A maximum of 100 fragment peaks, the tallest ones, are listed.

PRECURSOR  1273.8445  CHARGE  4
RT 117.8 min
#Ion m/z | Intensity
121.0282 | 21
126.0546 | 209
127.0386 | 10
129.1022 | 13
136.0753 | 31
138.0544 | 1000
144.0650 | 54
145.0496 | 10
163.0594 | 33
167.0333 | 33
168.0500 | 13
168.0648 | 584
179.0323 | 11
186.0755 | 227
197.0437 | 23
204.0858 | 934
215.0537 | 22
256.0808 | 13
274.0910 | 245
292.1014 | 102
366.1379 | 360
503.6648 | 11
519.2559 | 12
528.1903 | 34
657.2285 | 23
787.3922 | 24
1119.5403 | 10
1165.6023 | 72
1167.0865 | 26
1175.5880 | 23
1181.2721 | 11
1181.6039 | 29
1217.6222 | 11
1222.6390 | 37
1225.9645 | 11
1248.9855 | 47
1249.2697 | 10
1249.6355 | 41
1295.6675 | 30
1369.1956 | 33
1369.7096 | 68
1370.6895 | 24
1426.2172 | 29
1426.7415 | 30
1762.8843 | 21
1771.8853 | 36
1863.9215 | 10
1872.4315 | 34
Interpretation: unassigned
Observed mass: 5091.349 Da

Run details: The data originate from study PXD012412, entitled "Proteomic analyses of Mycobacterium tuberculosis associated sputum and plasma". Organisms in this study: Mycobacterium tuberculosis and Homo sapiens. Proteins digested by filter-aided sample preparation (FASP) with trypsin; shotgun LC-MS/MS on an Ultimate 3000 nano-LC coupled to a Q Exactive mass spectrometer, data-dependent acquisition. Proteolytic enzyme: trypsin. Acquisition details: instrument Q Exactive, fragmentation HCD.